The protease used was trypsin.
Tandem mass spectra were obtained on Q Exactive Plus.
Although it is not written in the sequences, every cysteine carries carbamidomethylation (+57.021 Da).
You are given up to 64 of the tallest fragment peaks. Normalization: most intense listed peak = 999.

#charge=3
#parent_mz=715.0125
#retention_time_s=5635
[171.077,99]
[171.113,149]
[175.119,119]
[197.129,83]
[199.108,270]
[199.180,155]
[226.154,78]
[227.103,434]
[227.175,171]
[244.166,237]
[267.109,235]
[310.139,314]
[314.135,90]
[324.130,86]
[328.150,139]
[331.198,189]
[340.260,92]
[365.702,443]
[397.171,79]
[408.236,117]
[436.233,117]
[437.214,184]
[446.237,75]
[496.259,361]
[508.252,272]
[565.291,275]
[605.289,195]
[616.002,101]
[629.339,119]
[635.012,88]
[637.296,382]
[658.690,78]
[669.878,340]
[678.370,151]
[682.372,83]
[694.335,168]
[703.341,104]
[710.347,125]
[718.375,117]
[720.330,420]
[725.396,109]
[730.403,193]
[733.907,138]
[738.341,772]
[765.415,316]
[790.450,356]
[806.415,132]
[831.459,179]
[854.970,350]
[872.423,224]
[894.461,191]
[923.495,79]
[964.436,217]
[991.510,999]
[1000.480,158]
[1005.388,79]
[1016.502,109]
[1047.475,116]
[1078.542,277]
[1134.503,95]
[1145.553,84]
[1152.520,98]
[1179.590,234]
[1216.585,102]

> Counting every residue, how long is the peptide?
20 residues.

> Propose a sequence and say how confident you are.
1. HEGLAETPETSPESLSFSPK (confident)

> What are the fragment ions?
171.113 int GL
199.108 int TP
226.154 y2-H2O
227.103 int PE
244.166 y2
267.109 b2
310.139 int ETP-H2O
314.135 int SPE
324.130 b3
328.150 int ETP
331.198 y3
437.214 b4
496.259 y9++
508.252 b5
637.296 b6
694.335 y13-H2O++
703.341 y13++
710.347 a7
720.330 b7-H2O
738.341 b7
765.415 y7
894.461 y8
964.436 b9
991.510 y9
1047.475 b10-H2O
1078.542 y10
1134.503 b11-H2O
1152.520 b11
1179.590 y11

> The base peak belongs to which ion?
m/z 991.510 represents y9, namely the last 9 residues (PESLSFSPK), charge 1+.

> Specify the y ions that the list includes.
y2, y3, y7, y8, y9, y10, y11 and y13.

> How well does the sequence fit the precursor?
Calc. m/z 715.0112, error +1.9 ppm.

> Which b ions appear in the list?
b2, b3, b4, b5, b6, b7, b9 and b11.